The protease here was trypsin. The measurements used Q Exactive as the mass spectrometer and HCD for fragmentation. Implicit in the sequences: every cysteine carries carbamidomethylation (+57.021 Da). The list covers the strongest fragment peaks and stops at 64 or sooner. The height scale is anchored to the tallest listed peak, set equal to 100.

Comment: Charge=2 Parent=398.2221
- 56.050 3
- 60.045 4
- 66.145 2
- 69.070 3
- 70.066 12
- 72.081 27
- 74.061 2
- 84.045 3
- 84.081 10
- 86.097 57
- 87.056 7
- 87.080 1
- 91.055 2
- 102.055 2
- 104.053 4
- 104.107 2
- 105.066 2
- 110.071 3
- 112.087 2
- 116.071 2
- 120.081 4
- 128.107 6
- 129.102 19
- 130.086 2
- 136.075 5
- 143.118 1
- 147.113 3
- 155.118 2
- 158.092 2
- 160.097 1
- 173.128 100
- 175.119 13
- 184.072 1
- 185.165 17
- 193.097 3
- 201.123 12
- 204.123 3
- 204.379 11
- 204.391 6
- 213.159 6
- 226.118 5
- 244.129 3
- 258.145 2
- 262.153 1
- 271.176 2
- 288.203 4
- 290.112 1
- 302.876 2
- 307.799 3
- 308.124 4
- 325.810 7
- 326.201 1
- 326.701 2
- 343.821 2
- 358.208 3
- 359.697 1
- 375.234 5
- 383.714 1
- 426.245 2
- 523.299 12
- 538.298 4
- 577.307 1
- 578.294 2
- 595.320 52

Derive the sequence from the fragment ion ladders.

With m/z 398.2221 and charge 2+, the precursor has a neutral mass of 794.430 Da.

y-ion series, C-terminus onward, starting at 19.018 (water plus a proton):
y1 175.119: +156.101 = R
y2 288.203: +113.084 = L/I
y3 375.234: +87.031 = S
y4 538.298: +163.064 = Y
y5 595.320: +57.022 = G
The last y ion falls 200.12 short of MH+, which corresponds to a gap that fits L/I + S, or T + V (order open)

Start at 1.007 (a proton) and follow the b series from the N-terminus:
b2 201.123: +200.116 = a gap that fits L/I + S, or T + V (order open)
b3 258.145: +57.022 = G

Combined: {200.116}GYSLR. These steps give only the mass of each gap. I and L are not distinguished.

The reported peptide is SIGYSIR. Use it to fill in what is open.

200.116 = SI (calculated 200.116)
Its calculated mass is 794.429 Da, and the precursor gives 794.430.

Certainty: 0.99
Labelled peaks: 60.045 a1+, 86.097 Imm-L/I, 112.087 Imm-R-NH3, 136.075 Imm-Y, 158.092 y1-NH3+, 173.128 a2+, 175.119 y1+, 201.123 b2+, 258.145 b3+, 271.176 y2-NH3+, 288.203 y2+, 290.112 int. GYS-H2O, 308.124 int. GYS, 358.208 y3-NH3+, 375.234 y3+, 538.298 y4+, 577.307 y5-H2O+, 578.294 y5-NH3+, 595.320 y5+